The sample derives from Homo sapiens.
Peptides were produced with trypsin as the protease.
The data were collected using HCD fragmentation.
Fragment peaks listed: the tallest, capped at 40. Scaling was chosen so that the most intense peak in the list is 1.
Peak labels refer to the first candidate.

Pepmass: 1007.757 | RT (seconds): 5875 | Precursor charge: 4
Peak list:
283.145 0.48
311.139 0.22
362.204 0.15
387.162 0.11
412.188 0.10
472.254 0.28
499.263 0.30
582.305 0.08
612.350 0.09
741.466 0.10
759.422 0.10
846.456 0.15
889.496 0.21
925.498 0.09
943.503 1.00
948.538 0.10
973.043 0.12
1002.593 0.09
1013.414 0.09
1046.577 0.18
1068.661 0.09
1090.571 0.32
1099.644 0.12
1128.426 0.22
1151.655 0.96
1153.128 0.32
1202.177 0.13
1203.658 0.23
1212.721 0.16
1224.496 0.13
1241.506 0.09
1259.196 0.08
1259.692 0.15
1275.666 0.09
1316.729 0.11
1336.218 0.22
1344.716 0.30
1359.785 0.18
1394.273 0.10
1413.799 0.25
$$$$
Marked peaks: y3 +SQK 362.204; y4 +H 499.263; y5 +I 612.350; y6 +F 759.422; y7 +S 846.456; y8 +P 943.503; y8 2+ 472.254; y9 +F 1090.571; y10 +L 1203.658; y11 +I 1316.729; y12 +P 1413.799; y16 2+ 973.043; y17 2+ +F 1046.577; y19 2+ +PI 1151.655; y20 2+ +T 1202.177; y21 2+ +N 1259.196; y23 2+ +GN 1344.716; y24 2+ +V 1394.273; b2 +FY 311.139; b3 +T 412.188; b8 1013.414; b9 +D 1128.426; b10 +L 1241.506; y8-H2O 925.498; y23-NH3 2+ 1336.218; b10-NH3 1224.496; a2 283.145; int GNNT 387.162; int PSFIH 582.305; y21 2+ iso1 1259.692
Likeliest peptide: FYTEDGNWDLVGNNTPIFFIRDPILFPSFIHSQK (0.99)
Mods: none
Monoisotopic mass: 4026.9945 Da
Cleavages seen: 21 of 33
Source protein: Catalase (CAT, P04040)